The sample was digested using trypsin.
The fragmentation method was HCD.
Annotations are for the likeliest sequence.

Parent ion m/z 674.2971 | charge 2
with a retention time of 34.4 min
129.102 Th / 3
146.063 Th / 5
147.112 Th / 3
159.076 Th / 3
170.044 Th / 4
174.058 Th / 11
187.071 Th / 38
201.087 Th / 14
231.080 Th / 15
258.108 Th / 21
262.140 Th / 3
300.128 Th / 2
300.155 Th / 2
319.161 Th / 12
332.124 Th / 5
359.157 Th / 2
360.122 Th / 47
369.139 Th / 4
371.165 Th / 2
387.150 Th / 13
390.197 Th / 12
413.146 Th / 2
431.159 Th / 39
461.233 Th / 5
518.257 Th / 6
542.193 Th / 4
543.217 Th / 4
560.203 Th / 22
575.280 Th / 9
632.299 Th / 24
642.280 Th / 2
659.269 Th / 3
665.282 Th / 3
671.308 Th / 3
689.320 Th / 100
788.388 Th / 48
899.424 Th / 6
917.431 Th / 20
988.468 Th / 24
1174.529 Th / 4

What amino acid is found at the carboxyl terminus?
K, lysine.

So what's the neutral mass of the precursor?
Computed: 1346.580 Da. Method: (m/z − 1.00728) × 2.

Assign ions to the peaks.
147.112 y1 +K, 262.140 y2 +D, 319.161 y3 +G, 390.197 y4 +A, 461.233 y5 +A, 518.257 y6 +G, 575.280 y7 +G, 632.299 y8 +G, 689.320 y9 +G, 788.388 y10 +V, 917.431 y11 +E, 988.468 y12 +A, 1174.529 y14 +GE, 174.058 b1 +(+42.01)-M, 231.080 b2 +G, 360.122 b3 +E, 431.159 b4 +A, 560.203 b5 +E, 659.269 b6 +V, 129.102 y1-H2O, 671.308 y9-H2O, 899.424 y11-H2O, 413.146 b4-H2O, 542.193 b5-H2O, 146.063 a1, 332.124 a3, 159.076 int(GE-CO), 187.071 int(GE), 201.087 int(EA), 258.108 int(GEA), 300.155 int(AEV), 387.150 int(GEAE)

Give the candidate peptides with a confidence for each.
* (+42.01)-MGEAEVGGGGAAGDK: 0.99

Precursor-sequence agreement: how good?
+1.8 ppm, based on a calculated m/z of 674.2959.

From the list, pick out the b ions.
b1, b2, b3, b4, b5 and b6.